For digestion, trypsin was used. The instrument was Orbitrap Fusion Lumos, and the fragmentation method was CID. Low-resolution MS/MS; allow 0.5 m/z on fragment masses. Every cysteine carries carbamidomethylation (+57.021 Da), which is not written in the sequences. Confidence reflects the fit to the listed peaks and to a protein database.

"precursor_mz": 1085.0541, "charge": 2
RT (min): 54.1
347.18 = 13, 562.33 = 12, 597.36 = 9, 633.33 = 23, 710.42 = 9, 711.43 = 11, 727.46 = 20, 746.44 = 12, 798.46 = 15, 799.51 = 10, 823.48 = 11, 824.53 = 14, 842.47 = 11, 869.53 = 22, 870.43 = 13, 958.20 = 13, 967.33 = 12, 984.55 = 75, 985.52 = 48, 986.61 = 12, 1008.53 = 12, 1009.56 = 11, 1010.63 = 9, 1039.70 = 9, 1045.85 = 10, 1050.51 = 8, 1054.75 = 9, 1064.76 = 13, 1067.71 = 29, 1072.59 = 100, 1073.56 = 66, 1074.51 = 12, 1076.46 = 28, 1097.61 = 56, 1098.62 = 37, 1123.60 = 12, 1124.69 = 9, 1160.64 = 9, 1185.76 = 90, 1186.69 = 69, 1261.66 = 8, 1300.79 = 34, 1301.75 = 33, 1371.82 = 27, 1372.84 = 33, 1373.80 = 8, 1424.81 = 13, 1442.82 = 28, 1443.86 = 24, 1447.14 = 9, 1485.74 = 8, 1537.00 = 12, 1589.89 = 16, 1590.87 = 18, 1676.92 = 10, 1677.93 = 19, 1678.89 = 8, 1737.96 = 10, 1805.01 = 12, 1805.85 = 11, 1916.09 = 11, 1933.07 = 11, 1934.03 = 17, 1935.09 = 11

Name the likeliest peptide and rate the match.
HVQQSFAADLPTQLSLEER
ID confidence: high

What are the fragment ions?
347.18	b3-H2O
562.33	b5-H2O
633.33	y5
710.42	b6-NH3
727.46	b6
746.44	y6
798.46	b7
869.53	b8
870.43	b8 isotope
958.20	y17-H2O(2+)
967.33	y17(2+)
984.55	b9
985.52	b9 isotope
1072.59	y9
1073.56	y9 isotope
1076.46	prec-H2O(2+)
1097.61	b10
1098.62	b10 isotope
1185.76	y10
1186.69	y10 isotope
1300.79	y11
1301.75	y11 isotope
1371.82	y12
1424.81	y13-H2O
1442.82	y13
1443.86	y13 isotope
1537.00	b14
1589.89	y14
1590.87	y14 isotope
1676.92	y15
1805.01	y16
1805.85	y16 isotope
1916.09	y17-NH3
1933.07	y17

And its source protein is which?
Dihydroorotate dehydrogenase B (NAD(+)), electron transfer subunit (pyrK, U1GNN9), residues 201 to 219.

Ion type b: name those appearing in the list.
b6, b7, b8, b9, b10 and b14.

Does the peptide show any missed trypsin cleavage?
The peptide contains none.

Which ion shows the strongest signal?
Ion: y9. m/z: 1072.59. Corresponds to the last 9 residues (PTQLSLEER), charge 1+.